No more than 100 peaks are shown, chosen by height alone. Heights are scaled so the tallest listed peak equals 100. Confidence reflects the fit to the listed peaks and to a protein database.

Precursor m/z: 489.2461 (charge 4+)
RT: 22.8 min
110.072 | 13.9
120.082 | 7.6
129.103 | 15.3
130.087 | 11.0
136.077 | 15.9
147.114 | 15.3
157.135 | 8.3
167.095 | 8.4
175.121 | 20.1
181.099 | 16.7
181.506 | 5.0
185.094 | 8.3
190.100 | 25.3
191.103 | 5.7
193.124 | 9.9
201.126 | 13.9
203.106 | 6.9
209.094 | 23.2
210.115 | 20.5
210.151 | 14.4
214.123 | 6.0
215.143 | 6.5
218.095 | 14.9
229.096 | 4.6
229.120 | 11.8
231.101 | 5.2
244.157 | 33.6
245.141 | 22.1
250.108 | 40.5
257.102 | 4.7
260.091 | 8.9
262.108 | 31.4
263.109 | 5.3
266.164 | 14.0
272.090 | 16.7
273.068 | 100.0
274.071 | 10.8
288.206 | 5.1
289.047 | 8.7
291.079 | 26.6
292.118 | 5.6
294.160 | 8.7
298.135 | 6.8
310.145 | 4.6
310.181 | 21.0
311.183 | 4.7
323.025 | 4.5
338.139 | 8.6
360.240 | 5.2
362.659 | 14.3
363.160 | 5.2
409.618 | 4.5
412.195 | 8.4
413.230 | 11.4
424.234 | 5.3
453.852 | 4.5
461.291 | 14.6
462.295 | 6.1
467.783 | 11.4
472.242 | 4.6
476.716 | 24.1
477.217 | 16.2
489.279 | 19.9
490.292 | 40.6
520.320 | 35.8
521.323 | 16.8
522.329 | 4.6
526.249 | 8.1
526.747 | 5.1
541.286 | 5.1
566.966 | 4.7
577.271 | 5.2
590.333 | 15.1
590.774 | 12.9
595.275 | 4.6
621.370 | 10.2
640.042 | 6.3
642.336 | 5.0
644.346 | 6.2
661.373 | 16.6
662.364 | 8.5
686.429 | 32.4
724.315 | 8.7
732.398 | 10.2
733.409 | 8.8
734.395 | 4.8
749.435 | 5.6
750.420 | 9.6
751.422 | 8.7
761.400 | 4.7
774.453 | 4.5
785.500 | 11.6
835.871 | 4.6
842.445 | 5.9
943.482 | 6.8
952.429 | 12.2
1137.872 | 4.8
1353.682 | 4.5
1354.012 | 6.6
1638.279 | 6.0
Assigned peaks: 175.121 y1; 360.240 y3; 461.291 y4; 590.333 y5; 661.373 y6; 774.453 y7; 298.135 b5^2+; 724.315 b6; 362.659 b6^2+; 412.195 b7^2+; 952.429 b8; 476.716 b8^2+; 526.249 b9^2+; 590.774 b10^2+; 644.346 y6-NH3; 203.106 b3-H2O^2+; 110.072 immonium H; 363.160 b6^2+ iso1; 462.295 y4 iso1; 477.217 b8^2+ iso1; 526.747 b9^2+ iso1
Candidates, best first:
1. REHGDEVEVELAETGKR (prob. 99%)
Modifications: none
Elemental formula: C80H132N26O31
Calculated monoisotopic mass: 1952.9552 Da
Precursor mass error: +0.1 ppm
Matched intensity: 19%
Bonds covered: 11 of 16
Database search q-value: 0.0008
Order not fixed by the main ion series: R1-D5, G15-K16

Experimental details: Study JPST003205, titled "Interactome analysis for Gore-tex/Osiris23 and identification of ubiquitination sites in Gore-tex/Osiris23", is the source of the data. Sample source (organism): Drosophila melanogaster. Digestion of the proteins employed trypsin.